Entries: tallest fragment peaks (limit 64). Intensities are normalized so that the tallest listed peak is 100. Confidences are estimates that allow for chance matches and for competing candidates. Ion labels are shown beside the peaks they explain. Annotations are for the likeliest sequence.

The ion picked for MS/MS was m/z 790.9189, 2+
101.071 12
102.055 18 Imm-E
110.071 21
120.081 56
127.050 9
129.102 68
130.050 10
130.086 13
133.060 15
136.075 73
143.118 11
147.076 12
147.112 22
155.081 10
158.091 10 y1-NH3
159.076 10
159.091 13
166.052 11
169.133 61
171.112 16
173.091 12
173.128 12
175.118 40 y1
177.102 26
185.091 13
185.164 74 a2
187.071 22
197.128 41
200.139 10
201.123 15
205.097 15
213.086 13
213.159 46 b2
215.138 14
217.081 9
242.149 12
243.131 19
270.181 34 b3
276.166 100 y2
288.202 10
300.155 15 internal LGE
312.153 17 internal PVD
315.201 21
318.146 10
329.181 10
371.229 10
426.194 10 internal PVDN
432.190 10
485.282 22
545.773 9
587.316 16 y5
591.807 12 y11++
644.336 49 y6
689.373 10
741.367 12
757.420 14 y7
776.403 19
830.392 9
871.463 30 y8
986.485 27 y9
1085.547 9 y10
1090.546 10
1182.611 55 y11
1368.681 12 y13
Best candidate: VLGEPVDNLGPVDTR
Est. probability: 99%
Modifications: none
Molecular formula: C68H113N19O24
Monoisotopic mass: 1579.8206 Da
Precursor mass error: +1.7 ppm
Bond coverage: 11 of 14
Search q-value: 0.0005
From protein: ATP synthase subunit beta, chloroplastic (atpB, P19366)
Protein positions: 113-127
Measured neutral mass: 1579.823 Da

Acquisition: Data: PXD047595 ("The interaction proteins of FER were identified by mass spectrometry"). The sample analysed here came from Arabidopsis thaliana. The sample: genotype: FER-GFP transgenic; treatment: FER-GFP pull-down. Protein digestion was performed with trypsin. Instrument = Q Exactive Plus; fragmentation = HCD.